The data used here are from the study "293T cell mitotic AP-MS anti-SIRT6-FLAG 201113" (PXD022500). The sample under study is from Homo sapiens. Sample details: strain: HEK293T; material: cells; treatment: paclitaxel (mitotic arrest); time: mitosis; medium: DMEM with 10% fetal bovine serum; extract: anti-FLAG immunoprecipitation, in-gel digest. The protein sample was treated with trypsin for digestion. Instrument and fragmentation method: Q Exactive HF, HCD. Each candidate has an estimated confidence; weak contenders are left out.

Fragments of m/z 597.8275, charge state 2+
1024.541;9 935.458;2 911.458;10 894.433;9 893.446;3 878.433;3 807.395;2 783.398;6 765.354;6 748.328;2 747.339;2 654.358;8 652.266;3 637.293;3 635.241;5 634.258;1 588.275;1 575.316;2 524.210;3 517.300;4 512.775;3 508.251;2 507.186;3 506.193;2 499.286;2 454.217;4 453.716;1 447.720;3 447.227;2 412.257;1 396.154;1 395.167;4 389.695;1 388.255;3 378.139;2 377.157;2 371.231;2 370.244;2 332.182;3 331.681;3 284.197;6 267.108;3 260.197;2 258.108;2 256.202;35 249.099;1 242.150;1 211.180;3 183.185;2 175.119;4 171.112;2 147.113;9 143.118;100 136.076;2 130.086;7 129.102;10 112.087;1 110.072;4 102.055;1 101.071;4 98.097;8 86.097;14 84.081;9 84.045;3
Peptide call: (cam)-ILQEHEQIK - 0.85 or something else - 0.15
Modified residues: carbamidomethylation on the N-terminus
Elemental formula: C52H87N15O17
Calculated mass: 1193.6404 Da
Explained intensity: 82%
Cleavages seen: 8 of 8
From protein: Eukaryotic translation initiation factor 3 subunit A (EIF3A, Q14152)
Location: 624-632
Protein's organism: Homo sapiens
Observed mass: 1193.640 Da
Residues the ladder does not order: none
Fragment matches: 147.11 y1, 260.20 y2, 388.26 y3, 517.30 y4, 654.36 y5, 783.40 y6, 911.46 y7, 1024.54 y8, 512.78 y8 2+, 171.11 b1, 284.20 b2, 412.26 b3, 807.40 b6, 935.46 b7, 129.10 y1-H2O, 130.09 y1-NH3, 370.24 y3-H2O, 371.23 y3-NH3, 499.29 y4-H2O, 893.45 y7-H2O, 894.43 y7-NH3, 447.23 y7-H2O 2+, 447.72 y7-NH3 2+, 143.12 a1, 256.20 a2, 242.15 LQ internal, 249.10 EH-H2O internal, 258.11 QE internal, 267.11 EH internal, 377.16 QEH-H2O internal, 378.14 EHE-H2O internal, 395.17 QEH internal, 396.15 EHE internal, 508.25 LQEH internal, 524.21 QEHE internal, 84.05 imm(E-H2O), 84.08 imm(K-NH3), 86.10 imm(L/I), 101.07 imm(Q), 102.06 imm(E), 110.07 imm(H)